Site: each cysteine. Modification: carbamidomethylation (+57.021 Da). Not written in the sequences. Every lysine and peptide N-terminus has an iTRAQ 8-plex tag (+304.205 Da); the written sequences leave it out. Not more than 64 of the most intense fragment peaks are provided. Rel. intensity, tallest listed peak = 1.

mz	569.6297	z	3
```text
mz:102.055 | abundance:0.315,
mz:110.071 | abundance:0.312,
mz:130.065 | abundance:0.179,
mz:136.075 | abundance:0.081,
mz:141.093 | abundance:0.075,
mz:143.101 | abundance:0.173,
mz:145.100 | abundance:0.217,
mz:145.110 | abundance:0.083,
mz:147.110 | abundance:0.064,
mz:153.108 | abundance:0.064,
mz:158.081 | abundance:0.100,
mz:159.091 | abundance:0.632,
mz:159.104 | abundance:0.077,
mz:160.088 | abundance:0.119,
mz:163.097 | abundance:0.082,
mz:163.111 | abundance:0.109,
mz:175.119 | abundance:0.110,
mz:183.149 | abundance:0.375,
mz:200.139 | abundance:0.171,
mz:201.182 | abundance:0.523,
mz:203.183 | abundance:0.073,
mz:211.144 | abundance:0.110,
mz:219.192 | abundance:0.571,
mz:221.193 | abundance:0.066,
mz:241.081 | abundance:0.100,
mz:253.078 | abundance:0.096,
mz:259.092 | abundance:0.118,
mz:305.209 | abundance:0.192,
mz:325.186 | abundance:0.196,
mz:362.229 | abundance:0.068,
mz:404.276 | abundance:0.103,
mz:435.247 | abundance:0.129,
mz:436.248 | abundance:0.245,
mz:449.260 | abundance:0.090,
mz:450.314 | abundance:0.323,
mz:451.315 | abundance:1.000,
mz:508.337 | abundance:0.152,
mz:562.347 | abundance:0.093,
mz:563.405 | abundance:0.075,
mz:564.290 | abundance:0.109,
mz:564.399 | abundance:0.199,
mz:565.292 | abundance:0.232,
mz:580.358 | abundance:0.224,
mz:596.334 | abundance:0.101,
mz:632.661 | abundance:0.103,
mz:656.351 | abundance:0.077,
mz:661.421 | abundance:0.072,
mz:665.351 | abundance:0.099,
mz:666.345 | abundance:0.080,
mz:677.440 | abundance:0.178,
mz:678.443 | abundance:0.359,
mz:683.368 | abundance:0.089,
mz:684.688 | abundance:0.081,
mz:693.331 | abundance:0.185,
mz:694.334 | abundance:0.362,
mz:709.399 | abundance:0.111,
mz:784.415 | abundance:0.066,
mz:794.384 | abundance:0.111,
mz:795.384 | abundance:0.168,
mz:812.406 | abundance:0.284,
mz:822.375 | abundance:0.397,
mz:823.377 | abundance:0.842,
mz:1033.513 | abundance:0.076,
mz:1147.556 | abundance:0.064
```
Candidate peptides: {"GSFSEWEEK": 0.99}
PTMs: only the fixed ones
Formula: C63[13C]14H115N17[15N]2O24
Share of listed intensity explained: 28%
Bonds covered: 8 of 8
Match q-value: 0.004
Protein: Heat shock protein 67B2 (C7M84_023494, A0A3R7NCA0)
Residues: 154-162
Precursor neutral mass: 1705.867 Da
Order not fixed by the main ion series: none
Fragment assignments: 451.315: y1, 159.091: immonium W, 102.055: immonium E, 812.406: b5, 580.358: y2, 305.209: whole tag, 794.384: b5-H2O, 709.399: y3, 596.334: b3, 665.351: b4-H2O, 562.347: y2-H2O, 449.260: b2, 683.368: b4, 362.229: b1, 784.415: a5

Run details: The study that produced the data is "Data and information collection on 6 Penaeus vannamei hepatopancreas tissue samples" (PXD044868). The sample comes from Penaeus vannamei. The sample: material: hepatopancreas; treatment: white spot syndrome virus infection; time: 12 h post infection. The digest was prepared with trypsin. Source instrument: Q Exactive HF.